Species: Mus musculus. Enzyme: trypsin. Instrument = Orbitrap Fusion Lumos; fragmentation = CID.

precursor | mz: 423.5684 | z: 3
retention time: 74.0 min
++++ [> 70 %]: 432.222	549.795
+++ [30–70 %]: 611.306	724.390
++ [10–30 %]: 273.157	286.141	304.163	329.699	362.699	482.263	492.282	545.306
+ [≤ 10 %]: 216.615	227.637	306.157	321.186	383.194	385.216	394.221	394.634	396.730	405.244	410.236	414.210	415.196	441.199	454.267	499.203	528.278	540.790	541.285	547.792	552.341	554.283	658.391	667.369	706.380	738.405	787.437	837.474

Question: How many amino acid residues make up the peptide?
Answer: Length: 11 residues.

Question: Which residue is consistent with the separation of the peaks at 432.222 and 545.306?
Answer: Observed 113.084, residue mass 113.084, matched to leucine or isoleucine (L/I).

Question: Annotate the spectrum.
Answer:
304.16: y2 +ER
432.22: y3 +Q
216.62: y3++
545.31: y4 +L
273.16: y4++
658.39: y5 +I
329.70: y5++
787.44: y6 +E
394.22: y6++
492.28: y8++ +PV
549.80: y9++ +D
286.14: b3 +GLD
383.19: b4 +P
482.26: b5 +V
611.31: b6 +E
724.39: b7 +I
837.47: b8 +L
414.21: y3-H2O
415.20: y3-NH3
528.28: y4-NH3
321.19: y5-NH3++
385.22: y6-H2O++
540.79: y9-H2O++
541.29: y9-NH3++
706.38: b7-H2O
454.27: a5
441.20: internal DPVE
552.34: internal PVEIL

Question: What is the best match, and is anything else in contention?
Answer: GLDPVEILQER
Est. probability: 99%

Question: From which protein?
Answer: SWI/SNF-related matrix-associated actin-dependent regulator of chromatin subfamily A member 2 (Smarca2, Q6DIC0), residues 341 to 351; number of other genes with the same peptide: 1.

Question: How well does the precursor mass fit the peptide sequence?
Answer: The theoretical value, m/z 423.5663, yields a relative error of +4.8 ppm.